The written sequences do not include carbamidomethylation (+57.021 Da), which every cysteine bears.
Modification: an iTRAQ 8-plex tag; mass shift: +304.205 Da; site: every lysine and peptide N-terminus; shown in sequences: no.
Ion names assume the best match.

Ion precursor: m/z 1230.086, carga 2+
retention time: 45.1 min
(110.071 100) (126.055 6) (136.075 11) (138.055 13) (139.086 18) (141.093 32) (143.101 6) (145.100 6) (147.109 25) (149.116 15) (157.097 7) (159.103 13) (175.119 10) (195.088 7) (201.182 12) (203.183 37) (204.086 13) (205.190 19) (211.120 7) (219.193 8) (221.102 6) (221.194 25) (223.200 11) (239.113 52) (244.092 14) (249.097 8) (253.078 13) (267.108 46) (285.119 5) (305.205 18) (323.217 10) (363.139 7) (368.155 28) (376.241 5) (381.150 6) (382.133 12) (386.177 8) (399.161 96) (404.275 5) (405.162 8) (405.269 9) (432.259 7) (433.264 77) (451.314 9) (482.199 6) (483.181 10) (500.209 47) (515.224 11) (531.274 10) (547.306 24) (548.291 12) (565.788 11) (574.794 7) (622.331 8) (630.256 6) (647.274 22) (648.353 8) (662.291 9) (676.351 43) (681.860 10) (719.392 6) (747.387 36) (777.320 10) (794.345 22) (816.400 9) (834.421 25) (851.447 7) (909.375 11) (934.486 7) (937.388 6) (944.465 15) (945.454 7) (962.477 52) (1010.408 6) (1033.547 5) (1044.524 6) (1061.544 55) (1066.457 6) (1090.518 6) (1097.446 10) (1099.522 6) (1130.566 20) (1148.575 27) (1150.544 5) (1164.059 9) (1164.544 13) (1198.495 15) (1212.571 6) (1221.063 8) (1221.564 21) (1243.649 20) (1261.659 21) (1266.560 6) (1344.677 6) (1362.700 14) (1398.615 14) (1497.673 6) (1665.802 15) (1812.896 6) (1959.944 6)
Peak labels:
y3 +HEN: 399.161
y4 +T: 500.209
y5 +F: 647.274
y6 +F: 794.345
y7 +D: 909.375
y8 +T: 1010.408
y9 +S: 1097.446
y10 +T: 1198.495
y12 +SI: 1398.615
y13 +V: 1497.673
b1 +Q: 433.264
b2 +N: 547.306
b3 +E: 676.351
b4 +A: 747.387
b5 +S: 834.421
b6 +Q: 962.477
b7 +V: 1061.544
b8 +S: 1148.575
b9 +I: 1261.659
b10 +T: 1362.700
b13 +STD: 1665.802
b14 +F: 1812.896
b15 +F: 1959.944
b17^2+ +TH: 1099.522
b18^2+ +E: 1164.059
y2-H2O: 244.092
y3-H2O: 381.150
y3-NH3: 382.133
y4-H2O: 482.199
y4-NH3: 483.181
y5-NH3: 630.256
y6-NH3: 777.320
b5-H2O: 816.400
b6-H2O: 944.465
b6-NH3: 945.454
b7-NH3: 1044.524
b8-H2O: 1130.566
b9-H2O: 1243.649
b10-H2O: 1344.677
b17-H2O^2+: 1090.518
a1: 405.269
a3: 648.353
a4: 719.392
a6: 934.486
a7: 1033.547
precursor-H2O^2+: 1221.063
precursor-NH3^2+: 1221.564
int(TH-H2O): 221.102
int(TH): 239.113
int(HE-H2O): 249.097
int(HE): 267.108
int(THE): 368.155
int(FTH): 386.177
int(FTHE): 515.224
imm. H: 110.071
Leading candidate: QNEASQVSITSTDFFTHEN (secure)
Chemical formula: C98[13C]7H159N28[15N]O39 | Theoretical neutral mass: 2458.1555 Da | Cleavages seen: 18 of 18 | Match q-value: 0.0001 | Neutral mass: 2458.157 Da

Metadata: The sample was obtained from Penaeus vannamei. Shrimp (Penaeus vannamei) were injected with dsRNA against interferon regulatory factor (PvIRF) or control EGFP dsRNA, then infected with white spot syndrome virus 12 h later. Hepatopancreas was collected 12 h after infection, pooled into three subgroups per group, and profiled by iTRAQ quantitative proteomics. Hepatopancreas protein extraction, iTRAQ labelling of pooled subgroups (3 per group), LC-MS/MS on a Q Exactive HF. The sample: material: hepatopancreas; treatment: white spot syndrome virus infection; time: 12 h post infection. Proteolysis was carried out with trypsin. The instrument used was Q Exactive HF.